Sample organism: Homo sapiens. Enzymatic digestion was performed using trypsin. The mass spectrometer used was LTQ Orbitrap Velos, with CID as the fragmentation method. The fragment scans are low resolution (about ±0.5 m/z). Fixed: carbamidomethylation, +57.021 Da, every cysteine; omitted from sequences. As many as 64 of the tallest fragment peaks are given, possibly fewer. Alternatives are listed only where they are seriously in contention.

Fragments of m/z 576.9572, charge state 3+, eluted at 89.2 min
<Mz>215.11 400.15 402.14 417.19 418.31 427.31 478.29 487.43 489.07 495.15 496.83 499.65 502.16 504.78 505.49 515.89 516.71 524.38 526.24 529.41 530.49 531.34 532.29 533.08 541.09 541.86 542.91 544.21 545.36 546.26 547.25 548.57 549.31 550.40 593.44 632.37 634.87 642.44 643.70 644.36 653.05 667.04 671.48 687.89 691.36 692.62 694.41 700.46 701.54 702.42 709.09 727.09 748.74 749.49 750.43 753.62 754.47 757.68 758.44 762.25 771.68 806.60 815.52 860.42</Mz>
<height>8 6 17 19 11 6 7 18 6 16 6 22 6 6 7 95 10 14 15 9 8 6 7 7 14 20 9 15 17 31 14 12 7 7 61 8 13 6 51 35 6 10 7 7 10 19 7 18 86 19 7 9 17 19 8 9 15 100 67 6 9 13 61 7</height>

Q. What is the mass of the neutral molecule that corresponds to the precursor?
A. 1727.850 Da, obtained as 3 × (m/z − 1.00728).

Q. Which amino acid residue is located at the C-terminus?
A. Lysine, K.

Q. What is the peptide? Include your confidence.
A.
#1 VDIDTPDIDIHGPEGK[+8.0142] (prob. 99%)

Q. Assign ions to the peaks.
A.
215.11 → b2
487.43 → y9(2+)
495.15 → y5
526.24 → b5-18
544.21 → b5 or y15(3+)
549.31 → b10(2+)
593.44 → y11(2+)
632.37 → y6
643.70 → y12(2+)
701.54 → y13(2+)
757.68 → y14(2+)
815.52 → y15(2+)
860.42 → y8

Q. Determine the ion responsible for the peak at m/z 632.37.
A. mz=632.37; ion=y6; description=the last 6 residues (HGPEGK), charge 1+

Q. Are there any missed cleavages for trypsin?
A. Count: 0.

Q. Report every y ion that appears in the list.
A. y5, y6, y8, y9, y11, y12, y13, y14 and y15.